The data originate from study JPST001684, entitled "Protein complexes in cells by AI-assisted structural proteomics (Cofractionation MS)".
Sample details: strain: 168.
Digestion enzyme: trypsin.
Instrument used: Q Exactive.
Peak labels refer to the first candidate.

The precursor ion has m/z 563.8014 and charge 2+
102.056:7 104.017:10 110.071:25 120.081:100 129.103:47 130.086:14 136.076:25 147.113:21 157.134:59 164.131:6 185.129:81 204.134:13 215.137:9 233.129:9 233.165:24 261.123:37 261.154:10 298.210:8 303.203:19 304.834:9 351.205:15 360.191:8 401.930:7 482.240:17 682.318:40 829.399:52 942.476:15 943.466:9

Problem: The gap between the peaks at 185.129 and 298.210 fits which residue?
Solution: The observed gap, 113.081, agrees with the residue mass of leucine or isoleucine (L/I), 113.084.

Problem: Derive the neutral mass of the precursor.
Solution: 1125.588 Da = 2 × (m/z − 1.00728).

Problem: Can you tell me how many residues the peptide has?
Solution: 10 residues.

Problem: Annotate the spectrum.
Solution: 147.113 = y1 +K, 351.205 = y3 +GF, 482.240 = y4 +M, 682.318 = y6 +AE, 829.399 = y7 +F, 942.476 = y8 +L, 185.129 = b2 +IA, 298.210 = b3 +L, 129.103 = y1-H2O, 130.086 = y1-NH3, 157.134 = a2, 102.056 = Imm-E, 120.081 = Imm-F

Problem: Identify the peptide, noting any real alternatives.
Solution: IALFAEMGFK
Confidence in the match: 99%

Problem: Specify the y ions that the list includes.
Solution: y1, y3, y4, y6, y7 and y8.

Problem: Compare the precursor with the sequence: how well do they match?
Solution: That is an error of -0.9 ppm, since the calculated m/z is 563.8019.